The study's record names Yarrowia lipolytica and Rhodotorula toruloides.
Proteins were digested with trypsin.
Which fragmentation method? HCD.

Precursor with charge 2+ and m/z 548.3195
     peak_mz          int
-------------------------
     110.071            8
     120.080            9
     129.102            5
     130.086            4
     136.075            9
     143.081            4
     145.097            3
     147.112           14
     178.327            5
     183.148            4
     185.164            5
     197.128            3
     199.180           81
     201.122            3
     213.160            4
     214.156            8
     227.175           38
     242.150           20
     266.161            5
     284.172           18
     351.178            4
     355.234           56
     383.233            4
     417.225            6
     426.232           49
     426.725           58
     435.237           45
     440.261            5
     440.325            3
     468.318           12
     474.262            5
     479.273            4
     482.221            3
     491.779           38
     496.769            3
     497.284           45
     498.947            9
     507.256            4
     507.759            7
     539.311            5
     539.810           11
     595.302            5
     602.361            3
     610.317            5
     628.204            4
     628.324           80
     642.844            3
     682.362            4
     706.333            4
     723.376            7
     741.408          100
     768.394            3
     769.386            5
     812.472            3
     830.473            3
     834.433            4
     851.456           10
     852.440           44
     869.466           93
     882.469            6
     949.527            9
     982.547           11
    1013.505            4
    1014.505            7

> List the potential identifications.
LLQLMGGVHK
Estimated probability: 99%
Other contenders: nothing close

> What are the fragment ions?
y(7) = 741.408, y(8) = 869.466, a(2) = 199.180, y(6) = 628.324, y(8)-17^2+ = 426.725, b(3) = 355.234, y(8)^2+ = 435.237, y(5) = 497.284, y(8)-17 = 852.440, b(2) = 227.175, y(9)^2+ = 491.779, int(LQ) = 242.150, y(2) = 284.172, y(1) = 147.112, b(4) = 468.318, prec-17^2+ = 539.810, y(9) = 982.547, b(9) = 949.527, int(LQ-28) = 214.156, immonium H = 110.071, y(2)-18 = 266.161, prec-18^2+ = 539.311, y(1)-18 = 129.102, y(4) = 440.261, y(1)-17 = 130.086, int(GGVH) = 351.178, a(4) = 440.325, b(8) = 812.472

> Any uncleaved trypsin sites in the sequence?
Zero.